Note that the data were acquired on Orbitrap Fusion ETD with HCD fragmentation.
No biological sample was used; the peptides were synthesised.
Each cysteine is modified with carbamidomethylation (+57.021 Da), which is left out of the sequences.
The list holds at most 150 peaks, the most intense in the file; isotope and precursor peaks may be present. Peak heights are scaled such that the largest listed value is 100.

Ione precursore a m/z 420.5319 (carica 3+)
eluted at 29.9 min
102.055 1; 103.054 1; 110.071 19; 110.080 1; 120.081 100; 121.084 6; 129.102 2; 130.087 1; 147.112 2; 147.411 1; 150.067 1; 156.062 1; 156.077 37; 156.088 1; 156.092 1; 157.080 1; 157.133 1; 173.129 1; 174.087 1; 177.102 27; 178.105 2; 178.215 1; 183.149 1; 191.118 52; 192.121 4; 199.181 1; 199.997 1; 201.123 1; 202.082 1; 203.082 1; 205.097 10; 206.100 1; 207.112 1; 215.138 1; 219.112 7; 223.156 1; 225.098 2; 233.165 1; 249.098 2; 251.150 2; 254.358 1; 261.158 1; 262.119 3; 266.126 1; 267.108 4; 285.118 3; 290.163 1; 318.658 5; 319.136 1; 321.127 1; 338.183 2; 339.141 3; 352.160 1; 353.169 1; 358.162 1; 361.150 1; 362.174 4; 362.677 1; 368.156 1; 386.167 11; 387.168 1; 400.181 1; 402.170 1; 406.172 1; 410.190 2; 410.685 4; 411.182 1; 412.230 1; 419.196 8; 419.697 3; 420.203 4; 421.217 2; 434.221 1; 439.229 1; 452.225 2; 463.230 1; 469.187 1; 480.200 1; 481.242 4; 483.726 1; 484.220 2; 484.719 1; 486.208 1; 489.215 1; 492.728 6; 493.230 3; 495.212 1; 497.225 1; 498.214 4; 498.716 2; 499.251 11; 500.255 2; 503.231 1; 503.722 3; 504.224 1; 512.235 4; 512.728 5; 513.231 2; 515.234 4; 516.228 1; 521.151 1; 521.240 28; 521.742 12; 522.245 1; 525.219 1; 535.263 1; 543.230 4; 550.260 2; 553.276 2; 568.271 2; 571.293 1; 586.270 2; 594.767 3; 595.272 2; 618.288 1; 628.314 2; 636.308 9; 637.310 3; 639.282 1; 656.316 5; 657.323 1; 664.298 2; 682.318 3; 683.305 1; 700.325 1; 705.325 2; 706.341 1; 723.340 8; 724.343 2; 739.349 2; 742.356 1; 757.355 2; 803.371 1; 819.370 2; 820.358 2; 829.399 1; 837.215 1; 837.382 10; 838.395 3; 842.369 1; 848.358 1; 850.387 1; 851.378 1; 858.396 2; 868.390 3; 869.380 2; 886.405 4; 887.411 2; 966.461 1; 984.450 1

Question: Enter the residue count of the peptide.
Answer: The peptide has 11 residues.

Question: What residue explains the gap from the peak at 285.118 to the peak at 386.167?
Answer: A residue mass of 101.048, that of threonine (T), matches the observed gap of 101.049.

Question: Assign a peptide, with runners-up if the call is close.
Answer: AFGFNSHLTEH (prob. 0.99)

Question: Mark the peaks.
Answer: 120.081 is imm. F | 191.118 is a2 | 156.077 is y1 | 521.240 is y9 2+ | 177.102 is int(FG-CO) | 110.071 is imm. H | 521.742 is y9 2+ M+1 | 499.251 is y4 | 386.167 is y3 | 837.382 is y7 | 205.097 is int(FG) | 636.308 is y5 | 723.340 is y6 | 219.112 is b2 | 121.084 is imm. F M+1 | 492.728 is y8 2+ | 318.658 is y5 2+ | 512.728 is y9-NH3 2+ | 267.108 is y2-H2O | 362.174 is y6 2+ | 481.242 is y4-H2O | 192.121 is a2 M+1 | 512.235 is y9-H2O 2+ | 410.685 is y7-NH3 2+ | 285.118 is y2 | 838.395 is y7 M+1 | 262.119 is int(FN) | 339.141 is int(NSH) | 493.230 is y8 2+ M+1 | 637.310 is y5 M+1 | 251.150 is int(HL) | 484.220 is y8-NH3 2+ | 452.225 is int(NSHL) | 820.358 is y7-NH3 | 724.343 is y6 M+1 | 513.231 is y9-NH3 2+ M+1 | 225.098 is int(SH) | 500.255 is y4 M+1 | 178.105 is int(FG-CO) M+1 | 410.190 is y7-H2O 2+ | 819.370 is y7-H2O | 705.325 is y6-H2O | 338.183 is int(SHL) | 368.156 is y3-H2O | 387.168 is y3 M+1 | 319.136 is int(GFN) | 353.169 is y6-H2O 2+ | 202.082 is int(NS) | 411.182 is y7-NH3 2+ M+1 | 984.450 is y8 | 406.172 is int(GFNS) | 157.080 is y1 M+1 | 223.156 is int(HL-CO) | 206.100 is int(FG) M+1 | 439.229 is int(SHLT) | 174.087 is int(NS-CO) | 522.245 is y9 2+ M+2 | 483.726 is y8-H2O 2+ | 102.055 is imm. E | 362.677 is y6 2+ M+1 | 321.127 is int(NSH-H2O) | 215.138 is int(LT) | 486.208 is int(FNSH) | 484.719 is y8-NH3 2+ M+1 | 352.160 is int(FGF)